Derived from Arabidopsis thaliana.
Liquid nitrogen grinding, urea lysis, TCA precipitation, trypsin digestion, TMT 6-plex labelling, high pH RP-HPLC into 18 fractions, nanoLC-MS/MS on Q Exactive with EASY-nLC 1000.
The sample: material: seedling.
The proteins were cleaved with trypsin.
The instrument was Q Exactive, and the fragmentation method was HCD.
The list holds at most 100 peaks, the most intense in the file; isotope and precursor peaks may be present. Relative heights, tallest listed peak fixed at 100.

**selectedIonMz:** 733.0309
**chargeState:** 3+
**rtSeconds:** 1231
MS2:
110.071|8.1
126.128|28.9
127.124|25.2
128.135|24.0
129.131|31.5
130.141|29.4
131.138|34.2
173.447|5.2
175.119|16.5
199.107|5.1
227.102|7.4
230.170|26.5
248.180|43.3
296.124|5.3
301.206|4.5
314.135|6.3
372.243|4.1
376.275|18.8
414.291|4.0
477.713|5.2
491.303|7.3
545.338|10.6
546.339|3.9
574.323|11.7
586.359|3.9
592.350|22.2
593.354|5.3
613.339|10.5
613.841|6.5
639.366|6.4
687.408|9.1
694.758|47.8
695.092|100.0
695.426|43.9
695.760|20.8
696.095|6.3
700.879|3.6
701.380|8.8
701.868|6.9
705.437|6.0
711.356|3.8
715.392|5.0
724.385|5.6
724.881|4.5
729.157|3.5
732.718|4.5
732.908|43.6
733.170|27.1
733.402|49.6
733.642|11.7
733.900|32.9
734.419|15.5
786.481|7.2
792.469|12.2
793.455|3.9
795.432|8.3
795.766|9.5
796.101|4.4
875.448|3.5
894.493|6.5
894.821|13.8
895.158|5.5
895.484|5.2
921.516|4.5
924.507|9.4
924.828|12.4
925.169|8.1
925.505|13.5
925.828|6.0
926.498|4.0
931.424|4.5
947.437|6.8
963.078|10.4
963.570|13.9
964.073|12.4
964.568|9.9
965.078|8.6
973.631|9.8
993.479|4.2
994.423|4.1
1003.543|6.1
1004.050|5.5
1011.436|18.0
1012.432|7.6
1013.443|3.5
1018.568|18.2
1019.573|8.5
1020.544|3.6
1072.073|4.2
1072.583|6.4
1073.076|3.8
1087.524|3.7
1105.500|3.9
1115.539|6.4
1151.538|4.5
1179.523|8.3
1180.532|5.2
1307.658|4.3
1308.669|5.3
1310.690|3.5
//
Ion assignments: y1 +K[+229.1629] = 376.275 | y2 +D = 491.303 | y3 +T = 592.350 | y4 +I = 705.437 | y5 +S = 792.469 | y6 +E = 921.516 | y7 +P = 1018.568 | b7 = 1011.436 | b9 +PA = 1179.523 | y8-NH3 = 1072.583 | y10-H2O²⁺ = 613.339 | b7-CH4SO = 947.437 | b7-NH3 = 994.423 | b9-CH4SO = 1115.539 | a9 = 1151.538 | intact tag = 230.170 | reporter ion = 126.128 | reporter ion = 127.124 | reporter ion = 128.135 | reporter ion = 129.131 | reporter ion = 130.141 | reporter ion = 131.138 | y3 isotope = 593.354 | y10-H2O²⁺ isotope = 613.841 | b7 isotope = 1012.432 | b7 2nd isotope = 1013.443 | y7 isotope = 1019.573 | b9 isotope = 1180.532
Candidate sequences:
1. [+229.1629]-YNM[+15.9949]ENGGPAPESITDK[+229.1629] | confident
Matched intensity: 32%
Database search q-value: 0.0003